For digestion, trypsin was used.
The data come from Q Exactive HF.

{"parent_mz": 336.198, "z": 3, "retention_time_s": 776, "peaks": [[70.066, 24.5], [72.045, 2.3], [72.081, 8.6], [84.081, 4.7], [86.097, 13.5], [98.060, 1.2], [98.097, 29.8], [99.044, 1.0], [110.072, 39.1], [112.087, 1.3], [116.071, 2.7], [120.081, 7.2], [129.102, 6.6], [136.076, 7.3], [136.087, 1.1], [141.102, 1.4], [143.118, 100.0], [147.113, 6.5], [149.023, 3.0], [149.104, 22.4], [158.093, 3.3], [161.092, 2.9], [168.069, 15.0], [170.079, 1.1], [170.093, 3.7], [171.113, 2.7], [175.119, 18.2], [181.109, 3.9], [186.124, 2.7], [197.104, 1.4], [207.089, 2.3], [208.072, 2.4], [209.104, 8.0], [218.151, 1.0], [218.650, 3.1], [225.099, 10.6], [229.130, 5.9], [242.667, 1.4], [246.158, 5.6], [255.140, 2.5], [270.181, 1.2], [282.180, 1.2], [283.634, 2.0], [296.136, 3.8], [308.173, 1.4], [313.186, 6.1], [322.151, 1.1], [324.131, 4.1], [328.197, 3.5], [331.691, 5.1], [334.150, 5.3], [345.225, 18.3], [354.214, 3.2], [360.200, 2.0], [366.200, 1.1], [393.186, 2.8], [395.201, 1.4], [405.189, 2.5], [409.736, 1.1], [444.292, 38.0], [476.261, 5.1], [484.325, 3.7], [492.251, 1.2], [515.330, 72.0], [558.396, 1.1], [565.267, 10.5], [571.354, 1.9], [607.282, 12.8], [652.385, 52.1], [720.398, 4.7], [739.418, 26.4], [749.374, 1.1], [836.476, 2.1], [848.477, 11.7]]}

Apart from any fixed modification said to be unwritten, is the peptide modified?
Yes. To report: carbamidomethylation on the N-terminus.

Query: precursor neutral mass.
It comes to 1005.572 Da, via (m/z − 1.00728) × 3.

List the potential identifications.
  (cam)-IPSHAVVAR - 0.85
  anything else - 0.15

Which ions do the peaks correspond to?
- P immonium, 70.066
- V immonium, 72.081
- L/I immonium, 86.097
- H immonium, 110.072
- R-NH3 immonium, 112.087
- a1, 143.118
- y1-NH3, 158.093
- b1, 171.113
- y1, 175.119
- internal-HA-CO, 181.109
- internal-SH-CO, 197.104
- internal-SH-H2O, 207.089
- internal-HA, 209.104
- internal-SH, 225.099
- y2-NH3, 229.130
- y2, 246.158
- internal-AVV, 270.181
- internal-SHA, 296.136
- internal-HAV, 308.173
- internal-PSH, 322.151
- y3-NH3, 328.197
- b6^2, 331.691
- y3, 345.225
- internal-PSHA, 393.186
- internal-SHAV, 395.201
- y8-H2O^2, 409.736
- y4, 444.292
- b4, 492.251
- y5, 515.330
- y6, 652.385
- y7, 739.418
- y8, 836.476

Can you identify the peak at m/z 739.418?
The peak at m/z 739.418 is y7: the last 7 residues (SHAVVAR), charge 1+.

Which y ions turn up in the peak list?
y1, y2, y3, y4, y5, y6, y7 and y8.

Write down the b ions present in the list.
b1, b4 and b6.